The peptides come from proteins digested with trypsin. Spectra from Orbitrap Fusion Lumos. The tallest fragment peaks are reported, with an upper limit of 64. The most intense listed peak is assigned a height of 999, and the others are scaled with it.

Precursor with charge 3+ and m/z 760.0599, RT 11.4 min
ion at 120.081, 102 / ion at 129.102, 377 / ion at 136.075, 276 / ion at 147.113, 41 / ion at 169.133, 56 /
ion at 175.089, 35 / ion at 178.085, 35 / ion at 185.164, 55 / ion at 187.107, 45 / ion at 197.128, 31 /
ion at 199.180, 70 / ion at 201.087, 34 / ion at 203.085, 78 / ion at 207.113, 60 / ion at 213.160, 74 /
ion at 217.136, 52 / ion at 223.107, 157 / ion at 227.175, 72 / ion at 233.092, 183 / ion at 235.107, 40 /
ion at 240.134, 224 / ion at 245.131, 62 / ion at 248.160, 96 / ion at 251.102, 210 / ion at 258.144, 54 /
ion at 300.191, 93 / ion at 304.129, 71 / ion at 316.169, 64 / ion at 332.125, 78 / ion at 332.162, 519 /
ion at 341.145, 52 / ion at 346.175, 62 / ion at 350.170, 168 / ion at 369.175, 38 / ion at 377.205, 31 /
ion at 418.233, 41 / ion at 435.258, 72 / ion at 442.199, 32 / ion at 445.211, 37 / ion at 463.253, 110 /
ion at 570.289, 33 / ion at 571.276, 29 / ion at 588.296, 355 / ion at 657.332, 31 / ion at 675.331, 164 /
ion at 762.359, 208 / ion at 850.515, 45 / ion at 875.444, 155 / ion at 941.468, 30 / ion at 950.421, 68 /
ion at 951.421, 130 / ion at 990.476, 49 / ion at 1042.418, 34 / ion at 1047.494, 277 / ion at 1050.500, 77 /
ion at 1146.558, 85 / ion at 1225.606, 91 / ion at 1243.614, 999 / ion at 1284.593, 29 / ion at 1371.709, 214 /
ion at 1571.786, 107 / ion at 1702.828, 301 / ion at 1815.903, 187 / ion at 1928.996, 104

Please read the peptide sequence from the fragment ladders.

Converting the precursor at m/z 760.0599 (3+) to neutral mass gives 2277.158 Da.

y ions: C-terminus first, starting mass water plus a proton (19.018):
y1 147.113: +128.095 = K
y2 248.160: +101.047 = T
y3 377.205: +129.045 = E
y5 588.296: +211.091 = tentatively N + P, order unknown
y6 675.331: +87.035 = S
y7 762.359: +87.028 = S
y8 875.444: +113.085 = L/I
y9 990.476: +115.032 = D
y10 1047.494: +57.018 = G
y11 1146.558: +99.064 = V
y12 1243.614: +97.056 = P
y13 1371.709: +128.095 = K
y15 1571.786: +200.077 = tentatively A + E, order unknown
y16 1702.828: +131.042 = M
y17 1815.903: +113.075 = L/I
y18 1928.996: +113.093 = L/I
Gap between the last y ion and the whole peptide (MH+): 349.17 = a gap of unknown composition

b series | from N-terminus | start H+ (1.007):
b2 251.102: +250.095 = tentatively S + Y, order unknown
b3 350.170: +99.068 = V
b4 463.253: +113.083 = L/I

Partial sequence: [250.095]VLLM[200.077]KPVGDLSS[211.091]ETK. Leu and Ile weigh the same, so both are written L.

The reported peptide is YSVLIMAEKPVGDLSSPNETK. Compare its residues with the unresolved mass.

YS accounts for the 250.095 gap (calc. 250.095).
AE accounts for the 200.077 gap (calc. 200.080).
PN accounts for the 211.091 gap (calc. 211.096).
Calculated mass 2277.156 Da; observed 2277.158 Da.

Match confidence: 99%
Annotation: y1 at 147.113 | y2 at 248.160 | y3 at 377.205 | y5 at 588.296 | y6 at 675.331 | y7 at 762.359 | y8 at 875.444 | y9 at 990.476 | y10 at 1047.494 | y11 at 1146.558 | y12 at 1243.614 | y13 at 1371.709 | y15 at 1571.786 | y16 at 1702.828 | y17 at 1815.903 | y18 at 1928.996 | b2 at 251.102 | b3 at 350.170 | b4 at 463.253 | y1-H2O at 129.102 | y5-H2O at 570.289 | y5-NH3 at 571.276 | y12-H2O at 1225.606 | b2-H2O at 233.092 | b3-H2O at 332.162 | a2 at 223.107 | a4 at 435.258 | int. PV-CO at 169.133 | int. MA-CO at 175.089 | int. VL-CO at 185.164 | int. SV at 187.107 | int. PV at 197.128 | int. LI-CO at 199.180 | int. AE at 201.087 | int. MA at 203.085 | int. VL at 213.160 | int. IM-CO at 217.136 | int. LI at 227.175 | int. EK-H2O at 240.134 | int. IM at 245.131 | int. EK at 258.144 | int. SVL at 300.191 | int. IMA at 316.169 | int. MAE at 332.125 | int. PNE at 341.145 | int. PVGD at 369.175 | int. IMAE at 445.211 | imm(Y) at 136.075